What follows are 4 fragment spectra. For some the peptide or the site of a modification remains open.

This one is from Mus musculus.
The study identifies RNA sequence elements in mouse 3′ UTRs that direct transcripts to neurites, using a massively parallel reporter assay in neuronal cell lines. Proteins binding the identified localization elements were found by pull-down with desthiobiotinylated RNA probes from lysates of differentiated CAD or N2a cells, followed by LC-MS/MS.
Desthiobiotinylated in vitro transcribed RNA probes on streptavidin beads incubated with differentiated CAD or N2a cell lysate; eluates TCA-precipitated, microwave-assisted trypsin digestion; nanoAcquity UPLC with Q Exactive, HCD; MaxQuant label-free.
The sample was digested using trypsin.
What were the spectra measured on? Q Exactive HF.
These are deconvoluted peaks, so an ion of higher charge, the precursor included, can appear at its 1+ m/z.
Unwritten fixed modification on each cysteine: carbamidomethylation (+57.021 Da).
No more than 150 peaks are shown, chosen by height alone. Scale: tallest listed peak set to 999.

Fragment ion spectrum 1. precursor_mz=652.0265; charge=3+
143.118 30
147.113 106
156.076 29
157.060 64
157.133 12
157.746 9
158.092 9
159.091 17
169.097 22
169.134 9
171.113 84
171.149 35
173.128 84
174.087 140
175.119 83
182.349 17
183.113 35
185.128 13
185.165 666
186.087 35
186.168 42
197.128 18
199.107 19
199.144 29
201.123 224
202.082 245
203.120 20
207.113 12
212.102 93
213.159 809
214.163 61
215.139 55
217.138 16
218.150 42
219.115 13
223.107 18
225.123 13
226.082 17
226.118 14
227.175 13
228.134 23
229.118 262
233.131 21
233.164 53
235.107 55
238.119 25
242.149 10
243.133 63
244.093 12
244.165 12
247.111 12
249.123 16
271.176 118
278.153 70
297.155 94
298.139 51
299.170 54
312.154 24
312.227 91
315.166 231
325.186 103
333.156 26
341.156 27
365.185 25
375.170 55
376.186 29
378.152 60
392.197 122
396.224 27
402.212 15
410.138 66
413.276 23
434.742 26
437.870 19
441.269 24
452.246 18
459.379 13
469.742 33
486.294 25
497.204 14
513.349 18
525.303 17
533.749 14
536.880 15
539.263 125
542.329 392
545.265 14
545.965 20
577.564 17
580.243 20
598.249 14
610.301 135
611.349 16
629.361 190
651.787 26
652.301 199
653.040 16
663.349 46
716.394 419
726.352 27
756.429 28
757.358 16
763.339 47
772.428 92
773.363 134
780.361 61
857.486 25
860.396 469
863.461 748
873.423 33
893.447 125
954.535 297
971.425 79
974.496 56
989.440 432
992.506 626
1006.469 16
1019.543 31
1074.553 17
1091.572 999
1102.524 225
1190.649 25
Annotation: -
Best hit: unassigned

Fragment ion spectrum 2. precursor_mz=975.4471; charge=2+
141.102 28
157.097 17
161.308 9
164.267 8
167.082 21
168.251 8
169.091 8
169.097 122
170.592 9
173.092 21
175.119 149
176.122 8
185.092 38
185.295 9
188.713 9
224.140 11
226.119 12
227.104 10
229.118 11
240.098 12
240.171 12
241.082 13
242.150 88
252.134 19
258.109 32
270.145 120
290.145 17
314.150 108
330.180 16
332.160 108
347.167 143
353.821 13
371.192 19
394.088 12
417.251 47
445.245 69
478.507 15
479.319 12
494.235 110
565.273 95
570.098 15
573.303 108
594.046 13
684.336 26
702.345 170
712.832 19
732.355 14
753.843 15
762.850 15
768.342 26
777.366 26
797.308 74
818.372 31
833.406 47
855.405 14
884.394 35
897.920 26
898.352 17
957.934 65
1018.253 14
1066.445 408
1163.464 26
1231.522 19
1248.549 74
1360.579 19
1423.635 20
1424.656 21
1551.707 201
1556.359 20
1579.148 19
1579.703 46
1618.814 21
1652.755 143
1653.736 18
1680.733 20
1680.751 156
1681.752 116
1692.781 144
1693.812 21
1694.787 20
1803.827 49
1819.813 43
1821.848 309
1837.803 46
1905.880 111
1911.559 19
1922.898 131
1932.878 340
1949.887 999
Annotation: -
Best hit: no peptide assigned

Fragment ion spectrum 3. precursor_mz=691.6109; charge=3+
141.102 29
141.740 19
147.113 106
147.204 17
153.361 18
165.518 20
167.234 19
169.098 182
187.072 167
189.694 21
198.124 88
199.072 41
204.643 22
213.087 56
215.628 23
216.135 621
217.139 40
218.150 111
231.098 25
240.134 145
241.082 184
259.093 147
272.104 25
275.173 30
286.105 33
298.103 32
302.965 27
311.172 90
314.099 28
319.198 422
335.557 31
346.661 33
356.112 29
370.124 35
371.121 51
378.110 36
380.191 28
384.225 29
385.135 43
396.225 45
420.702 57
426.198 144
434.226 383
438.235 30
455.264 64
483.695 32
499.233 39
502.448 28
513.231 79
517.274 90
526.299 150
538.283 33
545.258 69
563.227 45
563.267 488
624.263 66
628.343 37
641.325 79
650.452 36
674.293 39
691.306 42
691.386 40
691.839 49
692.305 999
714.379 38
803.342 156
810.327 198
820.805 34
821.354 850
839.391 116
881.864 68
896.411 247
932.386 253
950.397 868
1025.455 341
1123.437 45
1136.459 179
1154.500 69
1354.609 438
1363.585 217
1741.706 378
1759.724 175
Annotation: -
Best hit: no confident match

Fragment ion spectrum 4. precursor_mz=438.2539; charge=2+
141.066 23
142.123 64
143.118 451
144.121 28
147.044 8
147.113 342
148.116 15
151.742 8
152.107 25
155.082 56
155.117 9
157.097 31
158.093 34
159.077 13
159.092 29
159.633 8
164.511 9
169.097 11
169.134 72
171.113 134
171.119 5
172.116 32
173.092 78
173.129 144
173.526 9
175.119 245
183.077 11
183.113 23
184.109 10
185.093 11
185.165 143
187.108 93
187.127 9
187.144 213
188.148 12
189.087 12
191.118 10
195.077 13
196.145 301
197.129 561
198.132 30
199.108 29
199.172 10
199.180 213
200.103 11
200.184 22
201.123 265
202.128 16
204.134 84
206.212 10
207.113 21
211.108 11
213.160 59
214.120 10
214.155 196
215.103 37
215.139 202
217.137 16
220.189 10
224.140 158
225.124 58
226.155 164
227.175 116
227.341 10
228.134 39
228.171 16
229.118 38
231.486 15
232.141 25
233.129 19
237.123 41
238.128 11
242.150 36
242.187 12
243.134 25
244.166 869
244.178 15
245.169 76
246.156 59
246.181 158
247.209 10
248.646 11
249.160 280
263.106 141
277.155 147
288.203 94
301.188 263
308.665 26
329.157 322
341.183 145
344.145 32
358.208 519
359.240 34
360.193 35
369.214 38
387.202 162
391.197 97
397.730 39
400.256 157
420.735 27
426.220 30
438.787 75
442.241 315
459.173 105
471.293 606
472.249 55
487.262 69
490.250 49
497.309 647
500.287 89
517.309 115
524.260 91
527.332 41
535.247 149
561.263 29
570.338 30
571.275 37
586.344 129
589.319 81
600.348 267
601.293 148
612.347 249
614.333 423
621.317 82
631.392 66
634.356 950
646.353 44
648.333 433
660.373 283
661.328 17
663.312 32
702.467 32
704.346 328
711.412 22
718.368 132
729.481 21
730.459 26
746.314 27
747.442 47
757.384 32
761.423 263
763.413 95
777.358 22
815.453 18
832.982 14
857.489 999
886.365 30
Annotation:
  147.113 y1 +K
  244.166 y2 +P
  358.208 y3 +N
  471.293 y4 +L
  634.356 y5 +Y
  747.442 y6 +L
  242.150 b2 +QL
  226.155 y2-H2O
  341.183 y3-NH3
  224.140 b2-H2O
  225.124 b2-NH3
  387.202 b3-H2O
  500.287 b4-H2O
  614.333 b5-H2O
  214.155 a2
  391.197 int. YLN
  148.116 y1 M+1
  245.169 y2 M+1
Best hit: QLYLNPK (firm)
Theoretical neutral mass: 874.4913 Da
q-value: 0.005
Protein: Condensin complex subunit 1 (Ncapd2, Q8K2Z4)
Species: Mus musculus
Residues whose order the peaks leave open: none